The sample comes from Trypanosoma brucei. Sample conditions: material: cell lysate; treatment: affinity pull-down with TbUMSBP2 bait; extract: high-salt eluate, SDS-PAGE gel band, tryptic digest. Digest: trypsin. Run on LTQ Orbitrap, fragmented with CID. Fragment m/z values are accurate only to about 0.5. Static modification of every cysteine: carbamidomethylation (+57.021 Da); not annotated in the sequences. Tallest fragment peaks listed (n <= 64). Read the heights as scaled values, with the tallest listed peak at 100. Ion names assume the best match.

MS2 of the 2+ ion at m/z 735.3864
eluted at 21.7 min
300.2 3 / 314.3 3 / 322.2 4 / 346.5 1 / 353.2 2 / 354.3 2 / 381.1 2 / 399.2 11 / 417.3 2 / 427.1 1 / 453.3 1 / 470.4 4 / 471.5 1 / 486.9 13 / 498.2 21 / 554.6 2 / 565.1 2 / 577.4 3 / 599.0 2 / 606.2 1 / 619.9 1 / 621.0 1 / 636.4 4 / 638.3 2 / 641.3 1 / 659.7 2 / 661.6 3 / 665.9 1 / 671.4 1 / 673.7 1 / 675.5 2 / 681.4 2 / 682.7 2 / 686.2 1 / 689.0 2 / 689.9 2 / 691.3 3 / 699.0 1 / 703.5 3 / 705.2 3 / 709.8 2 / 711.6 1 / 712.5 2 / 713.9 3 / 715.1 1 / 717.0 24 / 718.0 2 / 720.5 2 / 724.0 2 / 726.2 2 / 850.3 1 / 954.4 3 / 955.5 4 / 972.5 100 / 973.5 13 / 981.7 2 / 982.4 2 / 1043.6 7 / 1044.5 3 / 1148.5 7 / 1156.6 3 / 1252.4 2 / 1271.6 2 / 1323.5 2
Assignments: -
Assignment: no peptide assigned
Precursor neutral mass: 1468.758 Da